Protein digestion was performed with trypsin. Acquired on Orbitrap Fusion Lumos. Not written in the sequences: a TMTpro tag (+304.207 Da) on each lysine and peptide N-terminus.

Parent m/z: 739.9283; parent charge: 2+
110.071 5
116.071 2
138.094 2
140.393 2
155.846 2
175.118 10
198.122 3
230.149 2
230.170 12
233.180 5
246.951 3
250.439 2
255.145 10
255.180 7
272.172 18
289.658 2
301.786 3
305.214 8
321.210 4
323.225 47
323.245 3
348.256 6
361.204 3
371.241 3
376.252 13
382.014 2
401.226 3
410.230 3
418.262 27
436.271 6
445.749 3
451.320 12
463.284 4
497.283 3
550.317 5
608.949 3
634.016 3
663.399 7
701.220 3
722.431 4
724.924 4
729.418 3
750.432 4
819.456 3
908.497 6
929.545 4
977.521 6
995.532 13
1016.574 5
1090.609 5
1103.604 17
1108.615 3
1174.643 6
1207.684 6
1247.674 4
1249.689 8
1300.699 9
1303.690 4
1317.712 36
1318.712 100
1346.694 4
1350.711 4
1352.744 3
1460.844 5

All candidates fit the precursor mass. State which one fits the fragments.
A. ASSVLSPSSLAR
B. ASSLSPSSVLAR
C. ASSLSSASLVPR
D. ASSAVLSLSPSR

Answer: C

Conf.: 99%
Fragment matches: {"175.118": "y1", "272.172": "y2", "371.241": "y3", "729.418": "y7", "929.545": "y9", "1016.574": "y10", "1103.604": "y11", "376.252": "b1", "463.284": "b2", "550.317": "b3", "663.399": "b4", "750.432": "b5", "908.497": "b7", "995.532": "b8", "1108.615": "b9", "1207.684": "b10", "255.145": "y2-NH3", "819.456": "b6-H2O", "977.521": "b8-H2O", "1090.609": "b9-H2O", "348.256": "a1", "722.431": "a5", "305.214": "tag ion"}